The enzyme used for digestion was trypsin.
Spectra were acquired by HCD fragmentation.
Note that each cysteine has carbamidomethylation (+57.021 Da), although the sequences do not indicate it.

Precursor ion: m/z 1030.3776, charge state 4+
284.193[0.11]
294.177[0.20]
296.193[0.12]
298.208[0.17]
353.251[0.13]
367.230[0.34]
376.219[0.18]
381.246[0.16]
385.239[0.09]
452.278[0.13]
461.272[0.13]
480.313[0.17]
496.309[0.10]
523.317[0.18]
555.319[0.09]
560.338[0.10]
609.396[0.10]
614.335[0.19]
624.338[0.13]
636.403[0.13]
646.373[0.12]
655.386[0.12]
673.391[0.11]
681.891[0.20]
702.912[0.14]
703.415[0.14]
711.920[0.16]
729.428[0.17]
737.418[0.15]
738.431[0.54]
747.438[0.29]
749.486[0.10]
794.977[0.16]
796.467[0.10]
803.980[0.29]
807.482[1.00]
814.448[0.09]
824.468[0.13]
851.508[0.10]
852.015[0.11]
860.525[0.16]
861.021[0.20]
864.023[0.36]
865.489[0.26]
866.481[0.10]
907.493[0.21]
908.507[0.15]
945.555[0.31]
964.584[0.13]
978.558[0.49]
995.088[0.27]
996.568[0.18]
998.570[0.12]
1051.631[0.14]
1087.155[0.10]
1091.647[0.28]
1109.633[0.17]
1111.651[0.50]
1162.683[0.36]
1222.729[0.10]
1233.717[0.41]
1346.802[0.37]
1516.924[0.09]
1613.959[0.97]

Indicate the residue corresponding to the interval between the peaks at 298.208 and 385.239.
The gap comes to 87.031. The residue that fits is serine (S), residue mass 87.032.

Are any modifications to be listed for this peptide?
Negative.

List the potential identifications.
LAISIPNRVFPITALILLALVYLPGILAAILQLYRGTK (good, 90%)

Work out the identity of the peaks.
284.193 [internal ALV], 298.208 [b3], 367.230 [b4-H2O], 376.219 [internal LVY], 381.246 [internal LPGI], 385.239 [b4], 480.313 [b5-H2O], 496.309 [internal PITAL], 523.317 [internal PGILAA], 614.335 [internal PNRVF], 624.338 [y5], 702.912 [b13-H2O²⁺], 703.415 [b13-H2O²⁺ M+1], 711.920 [b13²⁺], 737.418 [y6], 738.431 [b14-H2O²⁺], 747.438 [b14²⁺], 794.977 [b15-H2O²⁺], 803.980 [b15²⁺], 807.482 [y15²⁺], 851.508 [b16-H2O²⁺], 852.015 [b16-NH3²⁺], 860.525 [b16²⁺], 861.021 [b16²⁺ M+1], 864.023 [y16²⁺], 945.555 [y17²⁺], 964.584 [b9], 978.558 [y8], 995.088 [y18²⁺], 1051.631 [y19²⁺], 1087.155 [y20²⁺], 1091.647 [y9], 1111.651 [b10], 1162.683 [y10], 1233.717 [y11], 1346.802 [y12], 1613.959 [y15]

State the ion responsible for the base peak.
m/z 807.482 represents y15²⁺, namely the last 15 residues (PGILAAILQLYRGTK), charge 2+.